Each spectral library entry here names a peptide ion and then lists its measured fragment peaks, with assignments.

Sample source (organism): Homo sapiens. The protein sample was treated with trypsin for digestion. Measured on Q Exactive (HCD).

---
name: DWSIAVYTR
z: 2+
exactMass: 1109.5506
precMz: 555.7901
msms:
  86.097: 100  # imm. L/I
  136.077: 52  # imm. Y
  120.082: 51
  809.462: 47  # y7
  274.121: 37  # a2
  609.346: 37  # y5
  129.104: 30
  104.054: 24
  130.068: 18
  302.115: 17  # b2
  283.146: 15
  722.426: 14  # y6
  1114.571: 13
  538.311: 13  # y4
  836.475: 13
  217.084: 12
  371.138: 12  # b3-18
  175.120: 12  # y1
  84.082: 11
  767.402: 11
  110.073: 11
  159.096: 11  # imm. W
  147.114: 10
  638.353: 10
  458.193: 9
  187.089: 9
  603.328: 9
  439.235: 9  # y3
  202.085: 9
  84.045: 9
  102.056: 8
  288.206: 8
  101.072: 8
  143.047: 8
  284.105: 8  # b2-18
  417.245: 8
  866.476: 7
  186.126: 7
  226.122: 7
  132.082: 7
How sure: 99%

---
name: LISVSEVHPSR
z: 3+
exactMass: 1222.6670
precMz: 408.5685
msms:
  86.097: 100  # imm. L/I
  120.082: 38
  199.183: 36  # a2
  159.115: 33  # internal-SV-28
  811.417: 29  # y7
  359.207: 20  # y3
  129.104: 20
  235.111: 17
  110.073: 17  # imm. H
  246.158: 15
  496.267: 14  # y4
  406.211: 13  # y7^2
  187.110: 11  # internal-SV
  147.114: 11
  458.241: 10
  229.624: 10
  136.077: 9
  595.338: 9  # y5
  499.262: 9  # y9^2
  175.122: 8  # y1
  473.741: 8
  130.088: 7
  217.087: 7
  88.040: 6
  418.221: 6
  361.184: 6
  374.710: 6
  498.264: 6
  611.341: 5  # b6-18
  227.178: 5  # b2
  724.375: 5  # y6
  102.057: 5  # imm. E
  212.126: 4
  602.309: 4
  175.089: 4
  310.181: 4
  248.637: 4  # y4^2
  455.750: 3  # y8^2
  584.294: 3
  296.139: 3
How sure: 99%